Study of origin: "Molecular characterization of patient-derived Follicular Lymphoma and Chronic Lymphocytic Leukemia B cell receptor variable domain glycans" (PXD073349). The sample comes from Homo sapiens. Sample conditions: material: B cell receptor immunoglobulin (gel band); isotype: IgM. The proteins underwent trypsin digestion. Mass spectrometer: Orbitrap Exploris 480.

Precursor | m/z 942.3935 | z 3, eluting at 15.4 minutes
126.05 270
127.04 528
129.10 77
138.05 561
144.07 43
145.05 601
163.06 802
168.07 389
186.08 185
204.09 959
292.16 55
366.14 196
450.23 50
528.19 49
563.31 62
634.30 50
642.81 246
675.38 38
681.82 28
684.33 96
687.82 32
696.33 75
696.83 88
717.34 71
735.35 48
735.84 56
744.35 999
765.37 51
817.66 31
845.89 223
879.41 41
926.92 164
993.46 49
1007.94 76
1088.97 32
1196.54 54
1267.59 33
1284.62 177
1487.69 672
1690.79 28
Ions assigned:
450.23 → y4
563.31 → y5 +I
765.37 → y7 +SD
879.41 → y8 +N
993.46 → y9 +N
292.16 → b2 +YK
138.05 → HexNAc fragment oxonium
144.07 → HexNAc fragment oxonium
168.07 → HexNAc-2H2O oxonium
186.08 → HexNAc-H2O oxonium
204.09 → HexNAc oxonium
366.14 → HexHexNAc oxonium
528.19 → Hex2HexNAc oxonium
642.81 → Y0^2
744.35 → Y1^2
845.89 → Y2^2
926.92 → Y3^2
1007.94 → Y4^2
1088.97 → Y5^2
1284.62 → Y0
1487.69 → Y1
Putative peptide: YKN(HexNAc2Hex7)NSDISSTR [0.90]
Theoretical neutral mass: 2824.1391 Da
Mass error: +6.9 ppm
Intensity explained: 64%
Bonds covered: 5 of 10
Source protein: Immunoglobulin heavy constant mu (IGHM, P01871)
Position in protein: 44-54
Organism: Homo sapiens
Order taken from the database: Y1-K2, S5-D6, S8-R11